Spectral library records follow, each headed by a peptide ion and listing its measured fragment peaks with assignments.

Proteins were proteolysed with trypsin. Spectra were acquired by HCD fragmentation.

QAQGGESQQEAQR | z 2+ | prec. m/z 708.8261
154.098	0.160
155.081	0.214
164.697	0.055
168.065	0.098
172.108	0.146 <a2>
175.119	0.346 <y1>
182.093	0.218 <b2-H2O>
183.076	0.106 <b2-NH3>
186.076	0.070
187.071	0.078 <internal-GE>
198.087	0.079 <internal-SQ-H2O>
200.103	0.252 <b2>
204.087	0.196
208.072	0.090
216.098	0.115 <internal-SQ>
243.108	0.090 <internal-QGG>
265.170	0.051
303.177	0.124 <y2>
306.047	0.310
311.135	0.211 <b3-NH3>
328.161	0.150 <b3>
343.205	0.065
368.156	0.152 <b4-NH3>
374.214	0.222 <y3>
404.025	0.091
424.150	0.058
425.179	0.077 <b5-NH3>
459.253	0.073
500.046	0.084
503.255	0.154 <y4>
554.220	0.082 <b6-NH3>
598.024	0.211
600.273	0.134 <y11-H2O^2+>
609.278	0.155 <y11^2+>
611.090	0.153
614.291	0.087 <y5-NH3>
631.316	0.225 <y5>
691.307	0.117
691.811	0.135
699.820	1.000 <parent-H2O^2+>
759.375	0.136 <y6>
832.414	0.078
846.406	0.483 <y7>
935.161	0.066
975.454	0.195 <y8>
1032.468	0.177 <y9>
1089.489	0.605 <y10>
1168.264	0.151
1200.525	0.103 <y11-NH3>
1217.551	0.216 <y11>
1513.708	0.066
Match probability: 99%